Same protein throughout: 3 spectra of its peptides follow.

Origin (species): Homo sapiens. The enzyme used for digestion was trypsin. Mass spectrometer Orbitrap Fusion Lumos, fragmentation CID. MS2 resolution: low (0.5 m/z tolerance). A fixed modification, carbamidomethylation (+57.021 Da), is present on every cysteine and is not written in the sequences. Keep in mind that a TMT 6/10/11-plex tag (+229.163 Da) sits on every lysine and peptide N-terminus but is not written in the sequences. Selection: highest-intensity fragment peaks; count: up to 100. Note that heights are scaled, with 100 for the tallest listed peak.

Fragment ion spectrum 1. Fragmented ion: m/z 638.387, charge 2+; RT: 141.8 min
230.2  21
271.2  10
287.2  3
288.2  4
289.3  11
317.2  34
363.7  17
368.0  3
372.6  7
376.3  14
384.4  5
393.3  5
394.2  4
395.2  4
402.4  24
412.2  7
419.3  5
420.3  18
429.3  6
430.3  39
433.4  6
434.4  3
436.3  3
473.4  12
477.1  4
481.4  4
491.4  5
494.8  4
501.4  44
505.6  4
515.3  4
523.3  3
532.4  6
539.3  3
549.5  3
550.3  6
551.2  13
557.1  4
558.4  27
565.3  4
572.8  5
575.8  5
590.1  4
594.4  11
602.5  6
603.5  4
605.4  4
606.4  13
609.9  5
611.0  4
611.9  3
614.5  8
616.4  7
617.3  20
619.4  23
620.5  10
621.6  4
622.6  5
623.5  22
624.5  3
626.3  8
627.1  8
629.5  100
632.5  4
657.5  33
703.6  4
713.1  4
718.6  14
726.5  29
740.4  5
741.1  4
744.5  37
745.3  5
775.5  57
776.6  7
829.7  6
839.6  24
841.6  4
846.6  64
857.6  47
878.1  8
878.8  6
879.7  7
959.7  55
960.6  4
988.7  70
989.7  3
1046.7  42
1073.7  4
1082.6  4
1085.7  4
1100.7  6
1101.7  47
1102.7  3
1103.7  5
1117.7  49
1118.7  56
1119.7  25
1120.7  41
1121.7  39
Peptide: SLAGVSLMLR
Conf.: 0.99
Peak assignments:
y2+ +LR	288.2
y3+ +M	419.3
y4+ +L	532.4
y5+ +S	619.4
y6+ +V	718.6
y7+ +G	775.5
y8+ +A	846.6
y9+ +L	959.7
b1+ +S	317.2
b2+ +L	430.3
b3+ +A	501.4
b4+ +G	558.4
b5+ +V	657.5
b6+ +S	744.5
b7+ +L	857.6
b8+ +M	988.7
b9+ +L	1101.7
y2-NH3+	271.2
b6-H2O+	726.5
b7-H2O+	839.6
a1+	289.3
a2+	402.4
a3+	473.4
a9+	1073.7
prec-H2O++	629.5
y5+ iso1	620.5
y7+ iso1	776.6
b8+ iso1	989.7
b9+ iso1	1102.7

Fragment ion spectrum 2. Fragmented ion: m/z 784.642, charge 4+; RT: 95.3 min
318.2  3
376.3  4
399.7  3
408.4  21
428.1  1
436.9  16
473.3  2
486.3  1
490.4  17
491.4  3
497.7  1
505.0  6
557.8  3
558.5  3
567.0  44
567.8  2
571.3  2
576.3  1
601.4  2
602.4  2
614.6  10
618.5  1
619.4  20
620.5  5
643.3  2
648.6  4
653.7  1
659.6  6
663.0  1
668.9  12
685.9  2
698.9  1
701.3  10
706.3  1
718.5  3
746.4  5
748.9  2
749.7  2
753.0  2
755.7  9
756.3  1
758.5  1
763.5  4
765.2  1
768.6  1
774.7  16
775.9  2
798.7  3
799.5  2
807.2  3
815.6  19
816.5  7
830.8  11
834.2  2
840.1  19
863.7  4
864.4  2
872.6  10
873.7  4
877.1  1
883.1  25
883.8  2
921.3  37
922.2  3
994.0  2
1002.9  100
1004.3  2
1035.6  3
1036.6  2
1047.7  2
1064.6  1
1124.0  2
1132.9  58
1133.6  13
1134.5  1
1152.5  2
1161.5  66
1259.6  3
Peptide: EYHHVLPYQEAEDYPYGPVENK
Conf.: 0.99
Peak assignments:
y1+ +K	376.3
y2+ +N	490.4
y3+ +E	619.4
y4+ +V	718.5
y5+ +P	815.6
y5++	408.4
y6+ +G	872.6
y6++	436.9
y7+ +Y	1035.6
y8++ +P	567.0
y9++ +Y	648.6
b3+ +EYH	659.6
b6++ +HVL	505.0
b10++	763.5
b12++ +AE	863.7
b13++ +D	921.3
b13+++	614.6
b14++ +Y	1002.9
b14+++	668.9
b15+++ +P	701.3
b16+++ +Y	755.7
b17++ +G	1161.5
b17+++	774.7
b19+++ +PV	840.1
b20+++ +E	883.1
y3-NH3+	602.4
b16++ or y8+	1132.9
y2+ iso1	491.4
y3+ iso1	620.5
y5+ iso1	816.5
y6+ iso1	873.7
y7+ iso1	1036.6

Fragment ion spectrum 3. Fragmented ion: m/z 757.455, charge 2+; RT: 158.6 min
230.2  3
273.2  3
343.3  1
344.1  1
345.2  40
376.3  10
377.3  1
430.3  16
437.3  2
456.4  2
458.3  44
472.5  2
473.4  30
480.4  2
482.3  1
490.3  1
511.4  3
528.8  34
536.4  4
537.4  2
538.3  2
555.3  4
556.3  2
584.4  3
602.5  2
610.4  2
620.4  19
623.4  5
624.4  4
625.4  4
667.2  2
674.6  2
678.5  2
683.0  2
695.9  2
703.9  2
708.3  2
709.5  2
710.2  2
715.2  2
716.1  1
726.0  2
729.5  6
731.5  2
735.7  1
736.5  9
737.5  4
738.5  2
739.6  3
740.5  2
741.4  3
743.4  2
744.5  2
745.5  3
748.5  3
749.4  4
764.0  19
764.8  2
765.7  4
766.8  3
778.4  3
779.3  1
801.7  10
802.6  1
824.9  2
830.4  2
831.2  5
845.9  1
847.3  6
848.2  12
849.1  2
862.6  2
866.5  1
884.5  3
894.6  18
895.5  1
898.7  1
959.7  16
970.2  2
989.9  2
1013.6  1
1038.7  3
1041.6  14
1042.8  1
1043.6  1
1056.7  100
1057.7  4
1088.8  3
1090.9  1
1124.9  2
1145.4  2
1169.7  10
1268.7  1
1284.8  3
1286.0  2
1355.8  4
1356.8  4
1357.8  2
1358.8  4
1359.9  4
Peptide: DIPPLEFPK
Conf.: 0.99
Peak assignments:
y1+ +K	376.3
y2+ +P	473.4
y3+ +F	620.4
y4+ +E	749.4
y5+ +L	862.6
y6+ +P	959.7
y6++	480.4
y7+ +P	1056.7
y7++	528.8
y8+ +I	1169.7
b1+ +D	345.2
b2+ +I	458.3
b3+ +P	555.3
b6+ +PLE	894.6
b7+ +F	1041.6
y4-H2O+	731.5
y7-H2O+	1038.7
a2+	430.3
y1+ iso1	377.3
b3+ iso1	556.3
b6+ iso1	895.5
b7+ iso1	1042.8
y7+ iso1	1057.7

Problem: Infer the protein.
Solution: Nucleosome-remodeling factor subunit BPTF (BPTF, Q12830).